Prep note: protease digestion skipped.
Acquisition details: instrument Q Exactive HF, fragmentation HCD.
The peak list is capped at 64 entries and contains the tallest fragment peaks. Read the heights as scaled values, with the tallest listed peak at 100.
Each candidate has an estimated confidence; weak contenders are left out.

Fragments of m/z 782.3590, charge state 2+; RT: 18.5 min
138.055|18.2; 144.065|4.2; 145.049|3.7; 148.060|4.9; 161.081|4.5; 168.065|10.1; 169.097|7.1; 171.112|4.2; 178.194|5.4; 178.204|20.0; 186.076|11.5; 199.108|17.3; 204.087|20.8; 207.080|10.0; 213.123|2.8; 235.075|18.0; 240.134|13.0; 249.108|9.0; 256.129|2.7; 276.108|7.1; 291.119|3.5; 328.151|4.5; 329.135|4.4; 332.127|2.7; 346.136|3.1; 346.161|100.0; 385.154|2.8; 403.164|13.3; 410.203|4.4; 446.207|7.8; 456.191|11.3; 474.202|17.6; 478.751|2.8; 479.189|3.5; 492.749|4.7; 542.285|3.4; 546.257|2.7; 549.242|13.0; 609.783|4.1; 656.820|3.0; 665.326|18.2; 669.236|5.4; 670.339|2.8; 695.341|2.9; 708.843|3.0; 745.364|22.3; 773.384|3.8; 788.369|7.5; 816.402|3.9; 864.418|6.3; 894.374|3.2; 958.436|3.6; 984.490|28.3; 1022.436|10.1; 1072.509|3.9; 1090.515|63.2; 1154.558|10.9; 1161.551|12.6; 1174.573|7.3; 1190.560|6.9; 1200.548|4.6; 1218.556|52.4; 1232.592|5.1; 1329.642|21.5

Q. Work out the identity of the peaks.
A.
y_1 148.06
internal PA 169.10
internal PT-CO 171.11
internal PT 199.11
a_2 207.08
b_2 235.08
internal PAA 240.13
y_2 249.11
internal SPA 256.13
y_3-H2O 328.15
b_3 332.13
y_3 346.16
b_4-H2O 385.15
b_4 403.16
b_5-CH4SO 410.20
a_5 446.21
b_5-H2O 456.19
b_5 474.20
y_5 542.29
internal PEGHQ 549.24
b_12++ 609.78
y_13++ 665.33
y_6 670.34
y_8 864.42
b_9 894.37
b_10-CH4SO 958.44
b_10 1022.44
y_10-H2O 1072.51
y_10 1090.52
b_12-CH4SO 1154.56
y_11 1161.55
a_12 1190.56
b_12-H2O 1200.55
b_12 1218.56
y_12 1232.59
y_13 1329.64

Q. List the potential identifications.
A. M[Oxidation]SPAAPEGHQPVPTE
Chance of being right: 99%

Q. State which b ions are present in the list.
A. b2, b3, b4, b5, b9, b10 and b12.